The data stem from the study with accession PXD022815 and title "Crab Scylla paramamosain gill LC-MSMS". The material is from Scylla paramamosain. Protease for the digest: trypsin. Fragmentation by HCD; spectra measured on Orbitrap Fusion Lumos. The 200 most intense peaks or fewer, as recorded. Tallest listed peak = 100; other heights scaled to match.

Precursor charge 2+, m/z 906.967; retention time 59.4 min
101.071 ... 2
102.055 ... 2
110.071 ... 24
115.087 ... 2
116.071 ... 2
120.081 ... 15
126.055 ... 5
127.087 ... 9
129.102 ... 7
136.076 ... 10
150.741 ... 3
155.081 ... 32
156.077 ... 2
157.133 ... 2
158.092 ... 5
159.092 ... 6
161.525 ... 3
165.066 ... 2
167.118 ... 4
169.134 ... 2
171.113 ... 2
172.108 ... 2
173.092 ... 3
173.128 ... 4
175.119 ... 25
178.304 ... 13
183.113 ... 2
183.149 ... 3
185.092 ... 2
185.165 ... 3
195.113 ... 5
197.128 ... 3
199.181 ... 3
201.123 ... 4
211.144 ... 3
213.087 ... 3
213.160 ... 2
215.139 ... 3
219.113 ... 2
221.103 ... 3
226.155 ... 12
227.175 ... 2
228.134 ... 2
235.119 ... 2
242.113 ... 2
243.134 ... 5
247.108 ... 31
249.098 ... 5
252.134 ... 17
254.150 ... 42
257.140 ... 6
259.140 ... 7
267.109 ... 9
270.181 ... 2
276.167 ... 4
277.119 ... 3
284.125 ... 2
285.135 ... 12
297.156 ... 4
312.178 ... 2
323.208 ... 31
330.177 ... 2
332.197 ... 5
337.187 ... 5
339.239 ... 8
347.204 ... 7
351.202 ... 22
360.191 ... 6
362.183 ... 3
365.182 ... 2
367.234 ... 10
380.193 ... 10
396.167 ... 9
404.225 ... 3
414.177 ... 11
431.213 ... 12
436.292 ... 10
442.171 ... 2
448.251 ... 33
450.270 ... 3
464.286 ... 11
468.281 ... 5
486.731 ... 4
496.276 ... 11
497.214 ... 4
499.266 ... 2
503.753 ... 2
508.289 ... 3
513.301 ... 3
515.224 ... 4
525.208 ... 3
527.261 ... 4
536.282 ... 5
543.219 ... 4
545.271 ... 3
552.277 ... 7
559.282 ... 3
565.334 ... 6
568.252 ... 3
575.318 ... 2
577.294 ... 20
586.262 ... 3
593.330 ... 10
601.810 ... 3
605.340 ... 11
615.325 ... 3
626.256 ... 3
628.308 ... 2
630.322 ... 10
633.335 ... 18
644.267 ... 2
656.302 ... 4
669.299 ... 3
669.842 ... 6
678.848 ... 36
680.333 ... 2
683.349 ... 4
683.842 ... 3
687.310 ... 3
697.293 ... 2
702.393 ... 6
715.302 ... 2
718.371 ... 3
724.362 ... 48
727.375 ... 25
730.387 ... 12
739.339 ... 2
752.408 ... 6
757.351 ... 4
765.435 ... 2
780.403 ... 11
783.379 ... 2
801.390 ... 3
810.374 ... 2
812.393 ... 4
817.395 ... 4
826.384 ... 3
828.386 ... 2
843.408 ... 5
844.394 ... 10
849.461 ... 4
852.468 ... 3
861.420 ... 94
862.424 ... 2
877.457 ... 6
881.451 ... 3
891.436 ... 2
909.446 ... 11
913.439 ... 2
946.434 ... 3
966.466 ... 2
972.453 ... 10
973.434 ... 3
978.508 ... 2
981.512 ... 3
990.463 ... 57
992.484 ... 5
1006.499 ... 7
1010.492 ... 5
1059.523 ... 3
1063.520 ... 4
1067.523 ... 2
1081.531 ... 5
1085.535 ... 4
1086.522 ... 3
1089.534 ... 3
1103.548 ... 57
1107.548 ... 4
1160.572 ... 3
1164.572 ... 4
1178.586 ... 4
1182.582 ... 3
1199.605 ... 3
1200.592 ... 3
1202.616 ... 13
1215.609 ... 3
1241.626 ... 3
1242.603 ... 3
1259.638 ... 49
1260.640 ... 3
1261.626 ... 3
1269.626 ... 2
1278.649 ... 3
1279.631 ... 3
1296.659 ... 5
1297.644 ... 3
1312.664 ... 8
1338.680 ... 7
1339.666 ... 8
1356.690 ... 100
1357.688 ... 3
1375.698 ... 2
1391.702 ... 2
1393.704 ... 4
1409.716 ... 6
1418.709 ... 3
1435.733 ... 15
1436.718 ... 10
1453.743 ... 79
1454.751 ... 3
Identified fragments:
y1 +R: 175.12
y2 +T: 276.17
y3 +A: 347.20
y4 +T: 448.25
y5 +E: 577.29
y6 +F: 724.36
y7 +H: 861.42
y8 +E: 990.46
y9 +L: 1103.55
y9^2: 552.28
y10 +V: 1202.62
y10^2: 601.81
y11 +G: 1259.64
y11^2: 630.32
y12 +P: 1356.69
y12^2: 678.85
y13 +P: 1453.74
y13^2: 727.38
b2 +(+27.99)-FA: 247.11
b3 +L: 360.19
b12^2: 683.35
y1-17: 158.09
y2-17: 259.14
y3-17: 330.18
y5-18: 559.28
y7-18: 843.41
y7-17: 844.39
y8-18: 972.45
y8-17: 973.43
y8-18^2: 486.73
y9-18: 1085.54
y9-17: 1086.52
y11-18: 1241.63
y11-17: 1242.60
y12-18: 1338.68
y12-17: 1339.67
y12-18^2: 669.84
y13-18: 1435.73
y13-17: 1436.72
y13-18^2: 718.37
b5-18: 536.28
a2: 219.11
a3: 332.20
int. PG-28: 127.09
int. PG: 155.08
int. PP-28: 167.12
int. TA: 173.09
int. LP-28: 183.15
int. VL-28: 185.17
int. PP: 195.11
int. LP: 211.14
int. VL: 213.16
int. LE-28: 215.14
int. LE: 243.13
int. EH-18: 249.10
int. PPG: 252.13
int. PGV: 254.15
int. HF-28: 257.14
int. EH: 267.11
int. GVL: 270.18
int. FE: 277.12
int. HF: 285.14
int. PPGV: 351.20
int. LEH-18: 362.18
int. PGVL: 367.23
int. LEH: 380.19
int. EHF-18: 396.17
int. EHF: 414.18
int. PPGVL: 464.29
int. PGVLE: 496.28
int. HFET: 515.22
int. LEHF: 527.26
int. EHFE: 543.22
int. PPGVLE: 593.33
int. PGVLEH: 633.34
Imm-E: 102.06
Imm-H: 110.07
Imm-F: 120.08
y7 13C: 862.42
y11 13C: 1260.64
y12 13C: 1357.69
y13 13C: 1454.75
Call: (+27.99)-FALPPGVLEHFETATR
Estimated confidence: probable, 90%
PTMs: formylation on the N-terminus
Matched intensity: 71%
Cleavages seen: 14 of 15
Precursor neutral mass: 1811.919 Da